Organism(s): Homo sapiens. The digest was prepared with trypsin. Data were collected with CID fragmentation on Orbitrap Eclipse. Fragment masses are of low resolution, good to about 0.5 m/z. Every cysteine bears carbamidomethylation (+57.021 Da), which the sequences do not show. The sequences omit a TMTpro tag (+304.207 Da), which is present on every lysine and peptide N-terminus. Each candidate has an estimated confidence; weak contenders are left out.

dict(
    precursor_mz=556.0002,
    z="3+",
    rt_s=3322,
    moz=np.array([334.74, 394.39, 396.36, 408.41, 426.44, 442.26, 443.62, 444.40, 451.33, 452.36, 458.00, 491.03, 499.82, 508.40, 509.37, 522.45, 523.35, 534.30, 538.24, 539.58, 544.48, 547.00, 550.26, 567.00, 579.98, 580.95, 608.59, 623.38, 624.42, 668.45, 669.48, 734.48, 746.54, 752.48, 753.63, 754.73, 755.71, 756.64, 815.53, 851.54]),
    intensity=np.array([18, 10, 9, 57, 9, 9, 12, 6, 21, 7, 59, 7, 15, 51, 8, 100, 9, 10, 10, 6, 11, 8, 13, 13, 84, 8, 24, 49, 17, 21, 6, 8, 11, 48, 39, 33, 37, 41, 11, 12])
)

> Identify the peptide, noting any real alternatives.
#1 HILFVEDGK (99%)

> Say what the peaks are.
451.33 is y1, 508.40 is y2, 623.38 is y3, 752.48 is y4, 851.54 is y5, 426.44 is y5(2+), 499.82 is y6(2+), 442.26 is b1, 668.45 is b3, 334.74 is b3(2+), 815.53 is b4, 408.41 is b4(2+), 458.00 is b5(2+), 522.45 is b6(2+), 579.98 is b7(2+), 608.59 is b8(2+), 734.48 is y4-H2O, 491.03 is y6-H2O(2+), 550.26 is precursor-H2O(3+), 452.36 is y1 13C, 509.37 is y2 13C, 624.42 is y3 13C, 669.48 is b3 13C